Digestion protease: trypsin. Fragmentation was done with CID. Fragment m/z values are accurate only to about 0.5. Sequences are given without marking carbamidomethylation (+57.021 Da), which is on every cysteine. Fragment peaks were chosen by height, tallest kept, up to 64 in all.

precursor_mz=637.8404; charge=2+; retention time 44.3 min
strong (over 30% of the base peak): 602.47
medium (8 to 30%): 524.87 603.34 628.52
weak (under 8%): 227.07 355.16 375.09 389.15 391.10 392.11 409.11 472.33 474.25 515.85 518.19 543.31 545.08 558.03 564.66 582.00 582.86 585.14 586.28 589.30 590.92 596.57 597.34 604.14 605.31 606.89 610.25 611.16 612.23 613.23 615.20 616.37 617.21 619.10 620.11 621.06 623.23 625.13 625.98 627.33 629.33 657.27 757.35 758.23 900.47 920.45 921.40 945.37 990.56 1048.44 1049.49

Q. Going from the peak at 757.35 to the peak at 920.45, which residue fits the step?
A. The separation is 163.10, consistent with tyrosine (Y) at residue mass 163.06.

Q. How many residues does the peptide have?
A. The peptide has 11 residues.

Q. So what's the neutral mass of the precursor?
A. Result 1273.666 Da; calc: (m/z − 1.00728) × 2.

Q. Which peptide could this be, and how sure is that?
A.
1. LLQYDPAVAER [99%]

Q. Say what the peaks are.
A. 355.16 b3, 375.09 y3, 515.85 y9-H2O^2, 524.87 y9^2, 616.37 b5-NH3, 628.52 precursor-H2O^2, 757.35 y7, 758.23 y7+i, 900.47 b8, 920.45 y8, 921.40 y8+i, 1048.44 y9, 1049.49 y9+i

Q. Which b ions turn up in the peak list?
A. b3 and b8.

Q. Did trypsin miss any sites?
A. Count: 0.